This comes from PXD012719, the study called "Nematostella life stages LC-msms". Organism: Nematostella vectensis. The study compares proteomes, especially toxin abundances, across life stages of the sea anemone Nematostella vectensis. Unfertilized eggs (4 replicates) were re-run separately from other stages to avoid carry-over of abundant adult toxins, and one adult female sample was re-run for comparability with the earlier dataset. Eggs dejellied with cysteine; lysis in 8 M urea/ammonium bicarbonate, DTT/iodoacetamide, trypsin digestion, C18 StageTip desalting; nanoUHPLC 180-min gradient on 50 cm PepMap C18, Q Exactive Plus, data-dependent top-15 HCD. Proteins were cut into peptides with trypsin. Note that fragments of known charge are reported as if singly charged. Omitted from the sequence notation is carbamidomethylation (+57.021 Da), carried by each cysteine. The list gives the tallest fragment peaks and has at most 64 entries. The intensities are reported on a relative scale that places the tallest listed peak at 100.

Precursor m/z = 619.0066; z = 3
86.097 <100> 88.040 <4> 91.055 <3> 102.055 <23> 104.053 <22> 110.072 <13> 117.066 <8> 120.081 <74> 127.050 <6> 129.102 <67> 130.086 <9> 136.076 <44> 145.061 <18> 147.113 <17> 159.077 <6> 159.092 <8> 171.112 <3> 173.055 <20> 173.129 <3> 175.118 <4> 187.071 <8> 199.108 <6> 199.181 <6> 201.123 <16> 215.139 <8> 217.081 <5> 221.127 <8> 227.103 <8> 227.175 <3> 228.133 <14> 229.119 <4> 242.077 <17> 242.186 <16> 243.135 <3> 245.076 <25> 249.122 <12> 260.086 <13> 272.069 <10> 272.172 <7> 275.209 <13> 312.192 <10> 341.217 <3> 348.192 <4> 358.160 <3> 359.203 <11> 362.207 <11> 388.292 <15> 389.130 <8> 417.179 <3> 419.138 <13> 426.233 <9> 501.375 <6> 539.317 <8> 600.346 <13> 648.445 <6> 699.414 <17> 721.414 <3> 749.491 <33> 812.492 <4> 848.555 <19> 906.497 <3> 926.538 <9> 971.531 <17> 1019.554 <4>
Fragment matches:
mz,ion
147.113,y1
275.209,y2
388.292,y3
501.375,y4
648.445,y5
749.491,y6
848.555,y7
187.071,b2
129.102,y1-H2O
130.086,y1-NH3
417.179,b4-H2O
88.040,a1
159.077,a2
242.077,GSD-H2O internal
260.086,GSD internal
348.192,VTF internal
362.207,FTI internal
389.130,GSDE internal
86.097,imm(L/I)
102.055,imm(E)
120.081,imm(F)
Shortlist: {"DAFTIAGSDEVTFILKK": "fairly high"}
Mods: none
Elemental formula: C85H135N19O27
Theoretical neutral mass: 1853.9775 Da
Error: +11.0 ppm
Share of listed intensity explained: 51%
Bond coverage: 8 of 16
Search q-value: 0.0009
Order not shown by the fragments: D1-A2, F3-E10